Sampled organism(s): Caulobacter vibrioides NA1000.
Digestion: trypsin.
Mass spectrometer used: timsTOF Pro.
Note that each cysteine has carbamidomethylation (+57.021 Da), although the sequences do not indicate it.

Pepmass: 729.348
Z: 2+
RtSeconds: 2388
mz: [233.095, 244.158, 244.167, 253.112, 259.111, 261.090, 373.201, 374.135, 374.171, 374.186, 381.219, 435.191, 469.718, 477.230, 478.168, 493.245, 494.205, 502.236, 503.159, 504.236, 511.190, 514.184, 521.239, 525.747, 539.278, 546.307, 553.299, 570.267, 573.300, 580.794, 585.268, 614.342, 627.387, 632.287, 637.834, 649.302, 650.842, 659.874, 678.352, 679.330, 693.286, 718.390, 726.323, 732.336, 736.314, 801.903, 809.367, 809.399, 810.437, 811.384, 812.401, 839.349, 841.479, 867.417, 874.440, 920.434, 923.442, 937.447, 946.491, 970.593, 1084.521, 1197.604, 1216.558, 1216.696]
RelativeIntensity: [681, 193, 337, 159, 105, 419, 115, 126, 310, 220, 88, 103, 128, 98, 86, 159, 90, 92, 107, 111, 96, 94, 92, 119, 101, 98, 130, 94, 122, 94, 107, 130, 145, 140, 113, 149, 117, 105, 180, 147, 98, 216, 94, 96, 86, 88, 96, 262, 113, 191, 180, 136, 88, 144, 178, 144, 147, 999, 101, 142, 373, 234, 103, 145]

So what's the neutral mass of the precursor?
The value is 1456.681 Da, the product of (m/z − 1.00728) and 2.

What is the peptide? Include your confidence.
MEIFQMSM(+15.99)LSPK
Confidence in the match: secure, 98%

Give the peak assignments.
y2 244.167; y6 678.352; y7 809.399; y8 937.447; y9 1084.521; y10 1197.604; b2 261.090; b3 374.171; b4 521.239; b5 649.302; y5-H2O 573.300; y8-NH3 920.434; b5-NH3 632.287; a2 233.095; int. SM(+15.99)LS 435.191; int. FQMS 494.205

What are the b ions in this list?
b2, b3, b4 and b5.

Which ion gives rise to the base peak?
You are looking at y8 at m/z 937.447, which corresponds to the last 8 residues (QMSMLSPK), charge 1+.

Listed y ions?
y2, y6, y7, y8, y9 and y10.